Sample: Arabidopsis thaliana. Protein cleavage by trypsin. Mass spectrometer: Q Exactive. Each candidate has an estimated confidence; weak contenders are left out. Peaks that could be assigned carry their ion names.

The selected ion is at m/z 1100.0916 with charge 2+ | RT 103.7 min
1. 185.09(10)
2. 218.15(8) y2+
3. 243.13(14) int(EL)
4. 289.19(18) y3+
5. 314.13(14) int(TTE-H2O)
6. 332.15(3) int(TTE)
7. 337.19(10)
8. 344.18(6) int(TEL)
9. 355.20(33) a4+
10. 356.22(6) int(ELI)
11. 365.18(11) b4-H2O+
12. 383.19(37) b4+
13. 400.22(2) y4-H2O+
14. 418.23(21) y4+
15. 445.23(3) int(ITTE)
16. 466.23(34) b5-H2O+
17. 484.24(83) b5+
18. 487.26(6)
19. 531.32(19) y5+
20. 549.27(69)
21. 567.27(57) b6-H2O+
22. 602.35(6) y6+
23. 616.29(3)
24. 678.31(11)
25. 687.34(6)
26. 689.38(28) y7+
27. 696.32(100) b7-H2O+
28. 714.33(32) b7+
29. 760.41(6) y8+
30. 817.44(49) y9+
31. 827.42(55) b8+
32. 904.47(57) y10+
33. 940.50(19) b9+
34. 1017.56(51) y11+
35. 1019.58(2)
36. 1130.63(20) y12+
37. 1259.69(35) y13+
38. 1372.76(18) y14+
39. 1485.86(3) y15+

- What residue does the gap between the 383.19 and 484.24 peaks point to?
  The residue mass of threonine (T) is 101.05, which matches the gap of 101.05.

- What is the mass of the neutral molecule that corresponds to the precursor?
  With 1.00728 as the proton mass, (m/z − 1.00728) × 2 = 2198.169 Da.

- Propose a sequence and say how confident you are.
  #1 (-17.03)-QASITTELIEIISGASALEAAK, 0.99